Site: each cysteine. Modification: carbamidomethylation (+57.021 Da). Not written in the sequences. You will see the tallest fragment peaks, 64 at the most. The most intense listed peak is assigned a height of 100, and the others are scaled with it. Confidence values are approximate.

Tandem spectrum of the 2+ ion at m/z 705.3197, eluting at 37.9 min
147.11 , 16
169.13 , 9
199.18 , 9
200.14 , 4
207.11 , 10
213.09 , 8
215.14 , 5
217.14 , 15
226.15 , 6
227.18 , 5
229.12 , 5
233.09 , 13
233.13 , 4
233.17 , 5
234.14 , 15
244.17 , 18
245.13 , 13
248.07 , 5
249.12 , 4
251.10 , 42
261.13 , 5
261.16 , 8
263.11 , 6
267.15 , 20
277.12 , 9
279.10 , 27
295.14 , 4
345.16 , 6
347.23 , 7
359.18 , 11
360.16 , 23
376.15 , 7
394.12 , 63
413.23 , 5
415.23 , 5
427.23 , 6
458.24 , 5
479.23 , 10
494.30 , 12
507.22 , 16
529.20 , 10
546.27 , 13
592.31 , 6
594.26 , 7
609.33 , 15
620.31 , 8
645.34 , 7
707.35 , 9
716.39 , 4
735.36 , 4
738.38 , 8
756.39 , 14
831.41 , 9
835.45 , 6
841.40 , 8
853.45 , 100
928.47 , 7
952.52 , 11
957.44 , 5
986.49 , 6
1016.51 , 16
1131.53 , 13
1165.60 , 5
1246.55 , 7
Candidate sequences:
1. YDDYPFDFLSK: 99%
Elemental formula: C68H88N12O21 | Precursor error: +4.4 ppm | Explained intensity: 61% | Backbone bonds with an ion: 10 of 10 | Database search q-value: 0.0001 | Measured neutral mass: 1408.625 Da | Order taken from the database: none
Ions assigned: 147.11 is y1, 217.14 is PF-CO internal, 233.13 is YP-CO internal, 233.17 is FL-CO internal, 234.14 is y2, 245.13 is PF internal, 251.10 is a2, 261.13 is YP internal, 261.16 is FL internal, 279.10 is b2, 347.23 is y3, 360.16 is PFD internal, 376.15 is DYP internal, 394.12 is b3, 427.23 is y7²⁺, 494.30 is y4, 507.22 is PFDF internal, 609.33 is y5, 620.31 is PFDFL internal, 738.38 is y6-H2O, 756.39 is y6, 853.45 is y7, 1016.51 is y8, 1131.53 is y9, 1246.55 is y10

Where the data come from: Sample details: organism: Plasmodium falciparum; strain: NF54; extract: streptavidin pull-down of biotinylated proteins; method: nanoLC-MS/MS Orbitrap Exploris 480 DDA positive mode. For digestion, trypsin was used. MS/MS fragmentation: HCD.